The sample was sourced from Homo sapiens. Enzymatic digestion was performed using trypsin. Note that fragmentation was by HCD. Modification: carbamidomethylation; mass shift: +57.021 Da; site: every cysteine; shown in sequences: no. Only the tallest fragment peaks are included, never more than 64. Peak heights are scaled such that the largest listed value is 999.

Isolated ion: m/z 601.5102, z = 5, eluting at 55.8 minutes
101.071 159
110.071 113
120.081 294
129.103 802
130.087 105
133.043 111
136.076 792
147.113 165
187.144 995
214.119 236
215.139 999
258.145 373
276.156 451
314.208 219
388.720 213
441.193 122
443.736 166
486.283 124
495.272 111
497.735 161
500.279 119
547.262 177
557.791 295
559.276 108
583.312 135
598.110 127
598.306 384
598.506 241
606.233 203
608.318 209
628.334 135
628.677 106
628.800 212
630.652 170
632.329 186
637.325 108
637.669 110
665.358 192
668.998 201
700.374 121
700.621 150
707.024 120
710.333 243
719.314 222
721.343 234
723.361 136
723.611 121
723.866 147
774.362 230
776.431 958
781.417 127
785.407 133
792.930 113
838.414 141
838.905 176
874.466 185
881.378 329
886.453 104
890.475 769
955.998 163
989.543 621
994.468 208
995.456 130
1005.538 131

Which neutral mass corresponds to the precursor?
3002.515 Da, which is the difference m/z − 1.00728 multiplied by 5.

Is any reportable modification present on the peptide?
Modifications to report: none.

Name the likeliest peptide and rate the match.
LKREEETLDTIKQYYVLCSSRDEK
Estimated confidence: 0.99
Competing matches: none

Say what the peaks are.
101.071 = imm(Q), 129.103 = y1-H2O, 130.087 = y1-NH3, 133.043 = imm(C(cam)), 136.076 = imm(Y), 147.113 = y1, 258.145 = y2-H2O, 276.156 = y2, 441.193 = y7^2, 443.736 = b7^2, 497.735 = y8^2, 500.279 = b8^2, 557.791 = b9^2, 559.276 = y13^3, 583.312 = b14^3, 598.110 = precursor-NH3^5, 598.306 = precursor-NH3^5 13C, 598.506 = precursor-NH3^5 13C2, 608.318 = b10^2, 628.800 = y10^2, 630.652 = y15^3, 637.669 = b15^3, 668.998 = y16^3, 710.333 = y11^2, 721.343 = y6, 774.362 = y12^2, 792.930 = b13^2, 838.414 = y13^2, 874.466 = b14^2, 881.378 = y7, 955.998 = b15^2, 994.468 = y8, 1005.538 = b16^2

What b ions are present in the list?
b7, b8, b9, b10, b13, b14, b15 and b16.

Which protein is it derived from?
ATP-dependent RNA helicase DDX19A (DDX19A, Q9NUU7), residues 296 to 319 (other genes whose proteins hold it: 1).